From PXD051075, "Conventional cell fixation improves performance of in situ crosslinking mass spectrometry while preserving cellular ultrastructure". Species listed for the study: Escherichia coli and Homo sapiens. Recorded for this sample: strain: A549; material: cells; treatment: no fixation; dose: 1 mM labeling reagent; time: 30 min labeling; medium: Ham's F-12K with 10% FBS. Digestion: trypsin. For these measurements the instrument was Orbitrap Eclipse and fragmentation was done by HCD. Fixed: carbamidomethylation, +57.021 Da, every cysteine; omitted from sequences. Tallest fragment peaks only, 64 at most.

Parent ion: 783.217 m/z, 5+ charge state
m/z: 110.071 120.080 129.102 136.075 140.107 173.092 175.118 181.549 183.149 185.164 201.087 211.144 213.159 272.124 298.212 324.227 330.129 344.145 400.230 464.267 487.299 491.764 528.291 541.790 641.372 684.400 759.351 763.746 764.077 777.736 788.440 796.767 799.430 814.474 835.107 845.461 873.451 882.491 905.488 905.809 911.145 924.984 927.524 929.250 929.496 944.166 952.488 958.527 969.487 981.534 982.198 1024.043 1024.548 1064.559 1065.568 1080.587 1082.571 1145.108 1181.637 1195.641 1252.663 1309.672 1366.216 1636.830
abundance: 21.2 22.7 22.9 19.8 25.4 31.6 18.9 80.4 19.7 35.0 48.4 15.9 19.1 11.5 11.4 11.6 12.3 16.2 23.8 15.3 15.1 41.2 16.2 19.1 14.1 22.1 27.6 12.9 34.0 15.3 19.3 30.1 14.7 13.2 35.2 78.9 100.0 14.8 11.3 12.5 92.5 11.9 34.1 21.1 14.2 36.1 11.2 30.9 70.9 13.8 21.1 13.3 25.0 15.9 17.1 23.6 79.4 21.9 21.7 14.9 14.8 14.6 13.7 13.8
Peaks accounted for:
110.071 Imm-H
120.080 Imm-F
173.092 a2
175.118 y1
183.149 internal-PL-CO
185.164 internal-LV-CO
201.087 b2
211.144 internal-PL
213.159 internal-LV
272.124 b3
324.227 internal-PLL
330.129 internal-EAE
344.145 internal-LDD
400.230 y3
491.764 y8++
528.291 y4
541.790 b10++
641.372 y5
759.351 b7
763.746 y19+++
764.077 y19+++ isotope
788.440 y6
796.767 y20+++
835.107 y21+++
845.461 y7
873.451 y22+++
911.145 y23+++
924.984 b17-NH3++
944.166 y24+++
958.527 y16++
969.487 b9
1024.043 y17++
1024.548 y17++ isotope
1064.559 b10-H2O
1065.568 b10-H2O isotope
1080.587 y18++
1082.571 b10
1145.108 y19++
1181.637 b11
1309.672 y22++
1366.216 y23++
Ranking:
1. AEAEEKTPLLVLDDVELMPRPLLDELHGFLQPQR	high
Calculated mass: 3911.0503 Da; Bonds covered: 20 of 33; Source protein: Torsin-4A (TOR4A, Q9NXH8); Taxon: Homo sapiens; Neutral mass: 3911.049 Da; Stretches of unproven order: A1-E2, E4-T7, P8-L9, P19-L26, P32-Q33